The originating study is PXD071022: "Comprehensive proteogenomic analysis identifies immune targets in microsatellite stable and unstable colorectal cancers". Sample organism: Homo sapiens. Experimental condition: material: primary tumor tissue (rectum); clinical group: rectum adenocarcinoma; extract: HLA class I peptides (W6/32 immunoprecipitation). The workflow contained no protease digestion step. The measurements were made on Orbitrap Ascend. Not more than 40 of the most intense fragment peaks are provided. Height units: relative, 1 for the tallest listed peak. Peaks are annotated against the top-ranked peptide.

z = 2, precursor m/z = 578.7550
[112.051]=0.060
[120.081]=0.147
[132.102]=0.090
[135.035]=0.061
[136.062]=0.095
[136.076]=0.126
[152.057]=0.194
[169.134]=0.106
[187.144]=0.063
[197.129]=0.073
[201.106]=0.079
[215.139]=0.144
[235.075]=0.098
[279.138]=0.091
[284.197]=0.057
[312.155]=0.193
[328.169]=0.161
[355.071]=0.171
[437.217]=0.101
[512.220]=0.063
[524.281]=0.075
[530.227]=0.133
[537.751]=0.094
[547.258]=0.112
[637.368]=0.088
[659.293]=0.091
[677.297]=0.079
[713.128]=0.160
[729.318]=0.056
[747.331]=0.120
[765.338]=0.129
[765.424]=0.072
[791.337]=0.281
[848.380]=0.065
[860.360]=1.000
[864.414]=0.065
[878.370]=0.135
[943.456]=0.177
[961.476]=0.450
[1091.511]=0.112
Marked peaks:
- 132.10: y(1) +L
- 279.14: y(2) +M(+15.99)
- 328.17: b(3) +MPV
- 530.23: b(5) +DS
- 677.30: b(6) +F
- 791.34: b(7) +N
- 878.37: b(8) +S
- 215.14: y(2)-CH4SO
- 765.34: y(7)-CH4SO
- 864.41: y(8)-CH4SO
- 512.22: b(5)-H2O
- 659.29: b(6)-H2O
- 860.36: b(8)-H2O
- 201.11: a(2)
- 169.13: PV-CO internal
- 197.13: PV internal
- 235.08: SM(+15.99) internal
- 312.16: PVD internal
- 120.08: F immonium
Shortlist:
1) MPVDSFNSM(+15.99)L: confident
Share of listed intensity explained: 56% | Cleavages seen: 6 of 9 | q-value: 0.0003 | Protein match: Nuclear factor erythroid 2-related factor 3 (NFE2L3, Q9Y4A8) | Order taken from the database: M1-V3, D4-S5